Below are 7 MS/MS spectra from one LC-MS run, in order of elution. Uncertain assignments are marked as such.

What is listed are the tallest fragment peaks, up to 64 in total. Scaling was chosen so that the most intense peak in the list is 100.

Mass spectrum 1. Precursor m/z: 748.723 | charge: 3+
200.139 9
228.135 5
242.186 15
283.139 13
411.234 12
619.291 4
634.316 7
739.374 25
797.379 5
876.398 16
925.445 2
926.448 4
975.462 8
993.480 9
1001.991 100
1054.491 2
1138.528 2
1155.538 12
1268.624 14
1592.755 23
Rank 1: LKPGQKPQQTYVEQC[+57.0215]LNGR, probability 90%
Fragment matches:
200.139  internal LN-CO
228.135  internal LN
242.186  b(2)
283.139  internal PGQ
411.234  internal KPGQ
619.291  y(5)
876.398  y(7)
975.462  y(8)
993.480  y(17)-NH3++
1001.991  y(17)++
1138.528  y(9)
1592.755  y(13)

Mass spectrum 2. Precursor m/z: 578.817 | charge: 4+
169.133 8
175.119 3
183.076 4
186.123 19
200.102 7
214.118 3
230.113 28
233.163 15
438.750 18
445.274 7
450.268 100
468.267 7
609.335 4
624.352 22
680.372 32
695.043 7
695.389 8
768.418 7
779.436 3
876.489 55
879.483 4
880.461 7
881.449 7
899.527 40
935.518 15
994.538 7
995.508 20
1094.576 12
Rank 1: TQNVLNERPAGQKPVALSSFR, probability 90%
Fragment matches:
175.119  y(1)
230.113  b(2)
438.750  y(8)++
609.335  y(5)
680.372  y(6)
779.436  y(7)
876.489  y(8)
935.518  y(17)++

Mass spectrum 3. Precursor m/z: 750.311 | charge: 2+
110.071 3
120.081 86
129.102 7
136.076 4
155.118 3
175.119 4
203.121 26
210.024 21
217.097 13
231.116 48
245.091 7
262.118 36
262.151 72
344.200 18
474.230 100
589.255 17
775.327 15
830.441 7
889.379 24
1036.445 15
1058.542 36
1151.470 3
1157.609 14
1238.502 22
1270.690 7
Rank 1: FNSDFNWDPDSR, probability 99%
Fragment matches:
120.081  imm(F)
175.119  y(1)
245.091  b(2)-NH3
262.118  b(2)
262.151  y(2)
474.230  y(4)
589.255  y(5)
775.327  y(6)
889.379  y(7)
1036.445  y(8)
1151.470  y(9)
1238.502  y(10)
Probable second peptide in the scan: VMLVDLNAQAVEAK (2+, m/z 750.91): b(2) 231.116, b(3) 344.200, y(10) 1058.542, y(11) 1157.609, y(12) 1270.690

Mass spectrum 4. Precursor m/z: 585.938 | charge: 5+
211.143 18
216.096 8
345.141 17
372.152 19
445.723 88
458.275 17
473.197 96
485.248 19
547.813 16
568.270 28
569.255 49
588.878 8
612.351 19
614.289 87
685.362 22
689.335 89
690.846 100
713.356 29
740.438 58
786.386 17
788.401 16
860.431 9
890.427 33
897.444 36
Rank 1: STRLPGKPLLLIAGKPMVQHVWEQAR, probability 90%
Fragment matches:
458.275  b(4)
485.248  y(4)-H2O
588.878  b(11)++
612.351  b(6)
689.335  y(5)
690.846  y(11)++
740.438  b(7)
788.401  y(6)

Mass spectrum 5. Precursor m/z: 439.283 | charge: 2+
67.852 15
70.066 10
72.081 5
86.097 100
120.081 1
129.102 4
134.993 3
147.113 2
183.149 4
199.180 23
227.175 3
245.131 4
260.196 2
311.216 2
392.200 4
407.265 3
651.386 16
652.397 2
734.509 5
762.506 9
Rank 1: LIMLFLK, probability 30%; LLMLFLK, probability 30%; LLMLFIK, probability 30%
Leucine and isoleucine cannot be told apart here.
Fragment matches (top candidate):
86.097  imm(L/I)
120.081  imm(F)
129.102  y(1)-H2O
147.113  y(1)
199.180  a(2)
227.175  b(2)
245.131  internal IM
260.196  y(2)
392.200  internal MLF
407.265  y(3)
651.386  y(5)

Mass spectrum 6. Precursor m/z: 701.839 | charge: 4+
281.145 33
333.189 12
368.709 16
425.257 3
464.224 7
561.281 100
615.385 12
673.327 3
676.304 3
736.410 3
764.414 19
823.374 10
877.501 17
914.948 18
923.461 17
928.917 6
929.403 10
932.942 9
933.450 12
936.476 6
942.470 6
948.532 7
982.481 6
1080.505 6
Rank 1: FAFRELLASGSC[+57.0215]FHTASVFDPMSAR, probability 90%
Fragment matches:
281.145  y(5)++
333.189  y(3)
464.224  y(4)
561.281  y(5)
676.304  y(6)
764.414  b(6)
823.374  y(7)
877.501  b(7)
928.917  y(17)++
932.942  b(17)-H2O++
933.450  b(17)-NH3++
948.532  b(8)
982.481  b(18)-H2O++
1080.505  y(10)

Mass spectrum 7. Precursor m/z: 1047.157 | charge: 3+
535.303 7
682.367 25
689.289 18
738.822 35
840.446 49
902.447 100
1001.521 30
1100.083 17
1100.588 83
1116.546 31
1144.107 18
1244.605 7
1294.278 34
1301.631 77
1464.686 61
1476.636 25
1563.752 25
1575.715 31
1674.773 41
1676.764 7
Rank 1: SAMDVMLERDDNVVVYGQDVGYFGGVFR at M+1, probability 90%
Fragment matches:
535.303  y(5)
682.367  y(6)
689.289  b(12)++
738.822  b(13)++
902.447  y(8)
1001.521  y(9)
1116.546  y(10)
1244.605  y(11)
1301.631  y(12)
1464.686  y(13)
1476.636  b(13)
1563.752  y(14)
1575.715  b(14)
1674.773  b(15)

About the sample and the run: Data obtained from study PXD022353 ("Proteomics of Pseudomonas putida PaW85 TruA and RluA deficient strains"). The sample is from Pseudomonas putida KT2440. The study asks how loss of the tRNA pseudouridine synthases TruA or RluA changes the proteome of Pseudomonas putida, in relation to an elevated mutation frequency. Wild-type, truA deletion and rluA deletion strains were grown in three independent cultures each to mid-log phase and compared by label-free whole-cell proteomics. Conditions of this sample: strain: PaW85 (KT2440 isogenic); material: whole cells; genotype: rluA deletion; medium: M9 glucose + casamino acids; time: mid-log phase. Protein cleavage by trypsin. Run on LTQ Orbitrap XL.